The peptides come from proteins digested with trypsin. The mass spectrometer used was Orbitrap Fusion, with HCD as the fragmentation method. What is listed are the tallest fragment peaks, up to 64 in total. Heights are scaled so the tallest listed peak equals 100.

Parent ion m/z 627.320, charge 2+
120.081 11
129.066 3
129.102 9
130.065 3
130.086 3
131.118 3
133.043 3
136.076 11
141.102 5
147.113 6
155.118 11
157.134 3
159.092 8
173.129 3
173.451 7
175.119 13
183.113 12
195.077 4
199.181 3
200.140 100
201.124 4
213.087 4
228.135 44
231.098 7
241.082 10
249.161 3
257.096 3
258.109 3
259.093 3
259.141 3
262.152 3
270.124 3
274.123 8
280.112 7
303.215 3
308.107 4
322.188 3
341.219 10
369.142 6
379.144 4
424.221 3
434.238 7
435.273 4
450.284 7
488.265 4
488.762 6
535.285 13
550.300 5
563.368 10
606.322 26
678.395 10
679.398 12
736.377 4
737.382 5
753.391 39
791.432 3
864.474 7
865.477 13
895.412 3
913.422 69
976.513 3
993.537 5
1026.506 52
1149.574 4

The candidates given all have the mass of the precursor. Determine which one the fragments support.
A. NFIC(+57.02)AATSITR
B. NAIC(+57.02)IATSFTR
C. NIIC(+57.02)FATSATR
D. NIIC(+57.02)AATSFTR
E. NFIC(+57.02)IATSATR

Choose C, NIIC(+57.02)FATSATR. Matching the b and y ions to the spectrum gives 1 for A, 1 for B, 9 for C, 6 for D and 4 for E.

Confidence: 99%
Identified fragments: imm F 120.08 | imm C(cam) 133.04 | y1 175.12 | a2 200.14 | b2 228.14 | y2-NH3 259.14 | int. IC(+57.02) 274.12 | int. C(+57.02)F-CO 280.11 | int. C(+57.02)F 308.11 | b3 341.22 | int. C(+57.02)FA 379.14 | y4 434.24 | y5 535.29 | y6 606.32 | y7 753.39 | y8-H2O 895.41 | y8 913.42 | y9 1026.51
Another precursor seems to contribute: EEQWDIFRK, 2+, precursor 625.81. Ions: y1 147.11 | b2 259.09 | y2 303.22 | y3 450.28 | y4 563.37 | y5 678.40 | y6 864.47